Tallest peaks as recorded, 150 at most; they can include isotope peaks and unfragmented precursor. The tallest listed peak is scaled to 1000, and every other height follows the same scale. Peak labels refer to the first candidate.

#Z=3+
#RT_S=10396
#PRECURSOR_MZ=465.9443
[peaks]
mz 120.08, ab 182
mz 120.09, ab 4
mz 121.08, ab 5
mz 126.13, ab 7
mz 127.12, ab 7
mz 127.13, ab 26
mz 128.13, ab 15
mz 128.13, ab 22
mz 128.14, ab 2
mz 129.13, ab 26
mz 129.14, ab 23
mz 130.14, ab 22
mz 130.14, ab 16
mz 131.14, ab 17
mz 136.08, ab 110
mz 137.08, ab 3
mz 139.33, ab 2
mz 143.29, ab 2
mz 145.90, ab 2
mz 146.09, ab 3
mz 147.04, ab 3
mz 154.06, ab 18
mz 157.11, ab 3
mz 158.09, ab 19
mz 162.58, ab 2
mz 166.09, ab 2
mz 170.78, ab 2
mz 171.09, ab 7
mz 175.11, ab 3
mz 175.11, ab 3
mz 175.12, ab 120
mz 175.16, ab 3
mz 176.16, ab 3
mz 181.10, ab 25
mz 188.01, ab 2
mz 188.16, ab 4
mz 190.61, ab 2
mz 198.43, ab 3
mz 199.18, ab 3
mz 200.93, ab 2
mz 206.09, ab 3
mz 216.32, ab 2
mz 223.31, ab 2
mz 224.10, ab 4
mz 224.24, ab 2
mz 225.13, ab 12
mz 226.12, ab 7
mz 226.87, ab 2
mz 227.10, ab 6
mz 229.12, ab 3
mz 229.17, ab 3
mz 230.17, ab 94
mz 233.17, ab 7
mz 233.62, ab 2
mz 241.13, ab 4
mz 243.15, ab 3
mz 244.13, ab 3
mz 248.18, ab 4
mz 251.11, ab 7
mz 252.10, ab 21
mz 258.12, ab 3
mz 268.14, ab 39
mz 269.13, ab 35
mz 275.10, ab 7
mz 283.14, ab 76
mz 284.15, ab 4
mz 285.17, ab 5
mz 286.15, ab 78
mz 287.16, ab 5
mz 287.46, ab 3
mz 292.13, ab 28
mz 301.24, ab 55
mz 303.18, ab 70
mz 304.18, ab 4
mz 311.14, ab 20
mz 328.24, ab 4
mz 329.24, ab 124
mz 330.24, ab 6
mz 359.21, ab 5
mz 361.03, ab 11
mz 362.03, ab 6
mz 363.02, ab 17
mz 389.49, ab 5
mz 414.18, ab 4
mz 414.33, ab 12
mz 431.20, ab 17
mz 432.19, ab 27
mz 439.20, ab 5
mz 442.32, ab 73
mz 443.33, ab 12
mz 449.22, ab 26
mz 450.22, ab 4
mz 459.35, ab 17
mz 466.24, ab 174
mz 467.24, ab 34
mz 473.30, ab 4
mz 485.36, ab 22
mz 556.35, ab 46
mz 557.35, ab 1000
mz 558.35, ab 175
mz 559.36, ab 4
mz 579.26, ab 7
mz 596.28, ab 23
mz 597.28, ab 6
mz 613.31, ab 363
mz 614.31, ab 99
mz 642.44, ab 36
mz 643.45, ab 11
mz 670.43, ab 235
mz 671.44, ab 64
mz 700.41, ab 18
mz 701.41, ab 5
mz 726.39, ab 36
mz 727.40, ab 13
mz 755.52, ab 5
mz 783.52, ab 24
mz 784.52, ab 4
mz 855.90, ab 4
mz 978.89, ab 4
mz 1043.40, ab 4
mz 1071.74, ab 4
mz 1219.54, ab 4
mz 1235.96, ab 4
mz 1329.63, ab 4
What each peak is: 120.08 -> imm. F, 121.08 -> imm. F 13C, 126.13 -> tag reporter, 127.12 -> tag reporter, 127.13 -> tag reporter, 128.13 -> tag reporter, 128.13 -> tag reporter, 128.14 -> tag reporter, 129.13 -> tag reporter, 129.14 -> tag reporter, 130.14 -> tag reporter, 130.14 -> tag reporter, 131.14 -> tag reporter, 136.08 -> imm. Y, 137.08 -> imm. Y 13C, 157.11 -> y1-H2O, 158.09 -> y1-NH3, 175.12 -> y1, 229.12 -> LD internal, 230.17 -> tag ion, 233.62 -> y3++, 283.14 -> FY-CO internal, 284.15 -> FY-CO internal 13C, 285.17 -> y2-H2O, 286.15 -> y2-NH3, 287.16 -> y2-NH3 13C, 292.13 -> YQ internal, 301.24 -> a1, 303.18 -> y2, 304.18 -> y2 13C, 311.14 -> FY internal, 329.24 -> b1, 330.24 -> b1 13C, 414.33 -> a2, 439.20 -> FYQ internal, 442.32 -> b2, 443.33 -> b2 13C, 449.22 -> y3-NH3, 450.22 -> y3-NH3 13C, 557.35 -> b3, 558.35 -> b3 13C, 559.36 -> b3 13C2, 596.28 -> y4-NH3, 597.28 -> y4-NH3 13C, 613.31 -> y4, 614.31 -> y4 13C, 642.44 -> a4, 643.45 -> a4 13C, 670.43 -> b4, 671.44 -> b4 13C, 726.39 -> y5, 727.40 -> y5 13C, 755.52 -> a5, 783.52 -> b5, 784.52 -> b5 13C
First choice: (+229.16)-VLDLIFYQR
Match probability: 99%
Could also be: -
Calculated monoisotopic mass: 1394.8125 Da; Mass error: -1.0 ppm; Bonds covered: 8 of 8; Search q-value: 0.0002; Protein: Rho guanine nucleotide exchange factor 11 (ARHGEF11, O15085); Location: 755-763; Species: Homo sapiens; Neutral mass: 1394.811 Da; Residues whose order the peaks leave open: none

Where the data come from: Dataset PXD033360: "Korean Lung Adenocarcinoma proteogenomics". The sample material stems from Homo sapiens. Sample conditions: material: lung tissue; clinical group: never-smoker lung adenocarcinoma without EGFR or ALK alteration; extract: tryptic peptides, high-pH reversed-phase fraction, global proteome; fraction: 4. Digest: trypsin. The spectra come from Q Exactive, and fragmentation was by HCD.